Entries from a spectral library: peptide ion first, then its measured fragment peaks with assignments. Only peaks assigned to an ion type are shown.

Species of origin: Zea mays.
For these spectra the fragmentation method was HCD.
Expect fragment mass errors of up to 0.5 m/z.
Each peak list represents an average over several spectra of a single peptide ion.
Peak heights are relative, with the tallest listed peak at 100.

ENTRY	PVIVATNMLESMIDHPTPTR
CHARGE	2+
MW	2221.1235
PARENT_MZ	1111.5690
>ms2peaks
169.2[34] (a2)
175.2[9] (y1)
197.1[57] (b2)
310.2[45] (b3)
373.4[10] (y3)
381.3[18] (a4)
409.3[17] (b4)
480.4[15] (b5)
563.4[9] (b6-18)
571.4[45] (y5)
572.3[10] (y5+i)
581.4[8] (b6)
642.5[7] (y11^2)
677.5[7] (b7-18)
695.5[8] (b7)
708.5[100] (y6)
709.5[18] (y6+i)
809.5[7] (b8-17)
823.6[17] (y7)
826.6[11] (b8 or b15^2)
936.6[12] (y8)
939.6[7] (b9)
956.9[10] (y17^2)
1004.8[6] (y18-18^2)
1013.8[13] (y18^2)
1067.6[16] (y9)
1102.5[7] (prec-18^2)
1154.6[30] (y10)
1283.7[29] (y11)
1284.8[11] (y11+i)
1396.8[30] (y12)
1397.9[9] (y12+i)
1527.8[16] (y13)
1528.8[11] (y13+i)
1641.8[21] (y14)
1642.9[8] (y14+i)
1652.0[7] (b15)
1742.9[20] (y15)
1743.8[9] (y15+i)
1813.9[20] (y16)
1815.0[14] (y16+i)
1912.9[9] (y17)
Conf.: high